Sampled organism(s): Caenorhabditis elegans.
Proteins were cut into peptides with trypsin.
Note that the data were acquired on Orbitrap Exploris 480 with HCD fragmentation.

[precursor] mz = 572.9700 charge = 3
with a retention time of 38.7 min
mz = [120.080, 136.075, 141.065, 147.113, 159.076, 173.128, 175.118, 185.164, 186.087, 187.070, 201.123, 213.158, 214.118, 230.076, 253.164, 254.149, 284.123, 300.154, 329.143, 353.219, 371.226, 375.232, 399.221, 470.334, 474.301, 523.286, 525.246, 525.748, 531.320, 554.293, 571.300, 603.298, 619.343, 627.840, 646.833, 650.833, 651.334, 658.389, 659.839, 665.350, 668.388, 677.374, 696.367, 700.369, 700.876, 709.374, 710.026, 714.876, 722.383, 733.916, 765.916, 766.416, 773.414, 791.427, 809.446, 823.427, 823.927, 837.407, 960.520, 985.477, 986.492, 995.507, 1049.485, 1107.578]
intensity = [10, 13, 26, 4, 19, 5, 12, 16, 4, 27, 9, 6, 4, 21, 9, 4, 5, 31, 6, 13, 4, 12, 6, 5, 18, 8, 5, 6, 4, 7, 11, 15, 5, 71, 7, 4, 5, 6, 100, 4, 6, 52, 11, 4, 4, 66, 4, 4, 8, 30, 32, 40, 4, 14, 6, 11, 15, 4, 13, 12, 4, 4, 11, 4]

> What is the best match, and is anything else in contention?
ADLVLRPDDTM[+15.9949]VSLR [99%]

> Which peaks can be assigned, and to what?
[(175.118, "y1"), (375.232, "y3"), (474.301, "y4"), (722.383, "y6"), (837.407, "y7"), (1049.485, "y9"), (525.246, "y9 2+"), (603.298, "y10 2+"), (659.839, "y11 2+"), (709.374, "y12 2+"), (765.916, "y13 2+"), (823.427, "y14 2+"), (187.070, "b2"), (300.154, "b3"), (399.221, "b4"), (995.507, "b9"), (658.389, "y6-CH4SO"), (773.414, "y7-CH4SO"), (571.300, "y10-CH4SO 2+"), (627.840, "y11-CH4SO 2+"), (650.833, "y11-H2O 2+"), (677.374, "y12-CH4SO 2+"), (700.369, "y12-H2O 2+"), (733.916, "y13-CH4SO 2+"), (791.427, "y14-CH4SO 2+"), (159.076, "a2"), (371.226, "a4"), (173.128, "int(SL-CO)"), (185.164, "int(LV-CO)"), (201.123, "int(SL)"), (213.158, "int(LV)"), (525.748, "y9 2+ iso1"), (651.334, "y11-H2O 2+ iso1"), (700.876, "y12-H2O 2+ iso1"), (766.416, "y13 2+ iso1"), (823.927, "y14 2+ iso1")]

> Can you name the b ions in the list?
b2, b3, b4 and b9.

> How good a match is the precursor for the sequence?
The m/z calculates to 572.9698, so the error is +0.3 ppm.

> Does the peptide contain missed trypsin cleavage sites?
No missed cleavages.

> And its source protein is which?
Ubiquitin carboxyl-terminal hydrolase (usp-4, V6CJY2), residues 159 to 173.